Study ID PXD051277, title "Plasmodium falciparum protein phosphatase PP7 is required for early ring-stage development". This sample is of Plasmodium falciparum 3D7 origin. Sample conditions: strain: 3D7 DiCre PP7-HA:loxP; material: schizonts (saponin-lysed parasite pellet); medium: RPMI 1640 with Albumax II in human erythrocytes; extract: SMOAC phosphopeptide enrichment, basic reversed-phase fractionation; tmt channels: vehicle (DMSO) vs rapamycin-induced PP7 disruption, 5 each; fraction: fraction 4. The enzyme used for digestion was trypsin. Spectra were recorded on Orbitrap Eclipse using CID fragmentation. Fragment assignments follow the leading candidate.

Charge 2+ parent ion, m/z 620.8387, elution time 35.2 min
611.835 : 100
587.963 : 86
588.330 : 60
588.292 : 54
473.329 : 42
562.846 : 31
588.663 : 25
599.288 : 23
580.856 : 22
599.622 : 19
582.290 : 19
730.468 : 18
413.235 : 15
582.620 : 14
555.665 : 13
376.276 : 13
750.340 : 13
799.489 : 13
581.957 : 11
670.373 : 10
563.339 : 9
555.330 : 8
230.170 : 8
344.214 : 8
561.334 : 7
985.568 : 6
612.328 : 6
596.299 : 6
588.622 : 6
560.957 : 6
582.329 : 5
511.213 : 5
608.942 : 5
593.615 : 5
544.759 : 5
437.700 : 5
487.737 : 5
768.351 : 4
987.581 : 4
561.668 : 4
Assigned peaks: y1 +K[+229.1629] at 376.28 | y2 +P at 473.33 | y5 +GTV at 730.47 | b1 +[+229.1629]-N at 344.21 | b2 +S[+79.9663] at 511.21 | b5 +GTV at 768.35 | y6-H3PO4 at 799.49 | b2-H3PO4 at 413.24 | b5-H3PO4 at 670.37 | b5-H2O at 750.34 | precursor-H2O(2+) at 611.84 | precursor-NH3(2+) at 612.33 | cleaved tag at 230.17
Likeliest peptide: [+229.1629]-NS[+79.9663]GTVPK[+229.1629]
Estimated probability: 99%
Modifications: a TMT 6/10/11-plex tag on the N-terminus, phosphorylation on S2 and a TMT 6/10/11-plex tag on K7 | Elemental formula: C45[13C]8H92N11[15N]2O18P | Monoisotopic mass: 1239.6630 Da | Explained intensity: 35% | Cleavages seen: 4 of 6 | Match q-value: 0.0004 | From protein: Ribosome quality control complex subunit 2 (PF3D7_1202600, A0A144A0J9) | Taxon: Plasmodium falciparum | Precursor neutral mass: 1239.663 Da | Stretches of unproven order: G3-V5